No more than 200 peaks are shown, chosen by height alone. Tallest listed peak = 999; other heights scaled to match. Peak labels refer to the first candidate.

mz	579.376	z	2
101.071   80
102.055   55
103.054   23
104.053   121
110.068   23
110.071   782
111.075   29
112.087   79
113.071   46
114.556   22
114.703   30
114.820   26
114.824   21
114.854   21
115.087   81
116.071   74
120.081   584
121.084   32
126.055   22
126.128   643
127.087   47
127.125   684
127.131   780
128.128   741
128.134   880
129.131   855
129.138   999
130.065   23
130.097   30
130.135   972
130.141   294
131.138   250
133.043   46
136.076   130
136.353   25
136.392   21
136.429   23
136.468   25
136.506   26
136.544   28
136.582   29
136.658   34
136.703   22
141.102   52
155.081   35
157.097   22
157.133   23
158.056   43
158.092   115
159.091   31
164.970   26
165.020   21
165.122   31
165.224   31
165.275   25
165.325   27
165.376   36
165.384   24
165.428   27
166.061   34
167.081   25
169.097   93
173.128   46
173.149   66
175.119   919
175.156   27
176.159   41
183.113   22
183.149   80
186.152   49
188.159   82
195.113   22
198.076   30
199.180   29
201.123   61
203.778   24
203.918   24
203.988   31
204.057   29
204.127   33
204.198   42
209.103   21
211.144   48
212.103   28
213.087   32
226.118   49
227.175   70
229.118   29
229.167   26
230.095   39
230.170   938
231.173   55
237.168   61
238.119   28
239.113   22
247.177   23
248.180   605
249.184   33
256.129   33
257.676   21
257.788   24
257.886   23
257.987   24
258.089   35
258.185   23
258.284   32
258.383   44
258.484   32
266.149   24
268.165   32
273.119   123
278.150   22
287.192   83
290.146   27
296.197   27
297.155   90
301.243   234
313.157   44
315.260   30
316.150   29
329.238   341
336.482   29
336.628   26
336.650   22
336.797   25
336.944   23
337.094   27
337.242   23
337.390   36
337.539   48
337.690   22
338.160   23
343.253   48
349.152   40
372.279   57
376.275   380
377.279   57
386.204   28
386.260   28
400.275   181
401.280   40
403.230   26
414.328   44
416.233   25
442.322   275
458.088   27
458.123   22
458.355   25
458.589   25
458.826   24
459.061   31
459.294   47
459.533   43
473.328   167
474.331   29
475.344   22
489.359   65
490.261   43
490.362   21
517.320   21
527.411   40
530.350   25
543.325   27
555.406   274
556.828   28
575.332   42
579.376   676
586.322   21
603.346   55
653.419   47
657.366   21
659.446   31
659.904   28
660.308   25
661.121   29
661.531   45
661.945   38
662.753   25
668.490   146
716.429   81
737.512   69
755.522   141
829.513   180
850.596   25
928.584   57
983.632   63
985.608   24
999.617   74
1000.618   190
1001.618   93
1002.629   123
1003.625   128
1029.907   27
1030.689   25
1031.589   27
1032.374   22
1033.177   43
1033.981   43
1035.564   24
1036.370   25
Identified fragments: [(129.138, "reporter"), (130.135, "reporter"), (230.170, "cleaved tag"), (175.119, "y1"), (128.134, "reporter"), (129.131, "reporter"), (127.131, "reporter"), (128.128, "reporter"), (127.125, "reporter"), (579.376, "p(2+)"), (126.128, "reporter"), (329.238, "b1"), (130.141, "reporter"), (442.322, "b2"), (555.406, "b3"), (131.138, "reporter"), (301.243, "a1"), (829.513, "y7"), (668.490, "b4"), (755.522, "b5"), (273.119, "y2-NH3"), (158.092, "y1-NH3"), (716.429, "y6"), (112.087, "immonium R-NH3"), (737.512, "b5-H2O"), (983.632, "b7"), (231.173, "cleaved tag+i"), (603.346, "y5"), (414.328, "a2"), (490.261, "y4"), (527.411, "a3"), (316.150, "int. SLD"), (386.204, "y3-NH3"), (290.146, "y2"), (403.230, "y3"), (850.596, "b6-H2O"), (586.322, "y5-NH3")]
Top hit: [+229.1629]-VIILSLDR
Conf.: very strong, 99%
Modified residues: a TMT 6/10/11-plex tag on the N-terminus
Matched intensity: 58%

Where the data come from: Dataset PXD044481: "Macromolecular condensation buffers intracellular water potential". Sample organism: Mus musculus. Lysis in urea, Lys-C/trypsin digestion, TMT10plex labelling, pooled, basic pH reverse-phase fractionation into 18 fractions, nanoLC-MS/MS on Q Exactive Plus, data-dependent acquisition. Conditions of this sample: material: primary lung fibroblasts; tmt channels: control, hypoosmotic, hyperosmotic, low temperature, high temperature (duplicates) mixed in one run. Protein digestion was performed with trypsin. Fragmentation technique: HCD.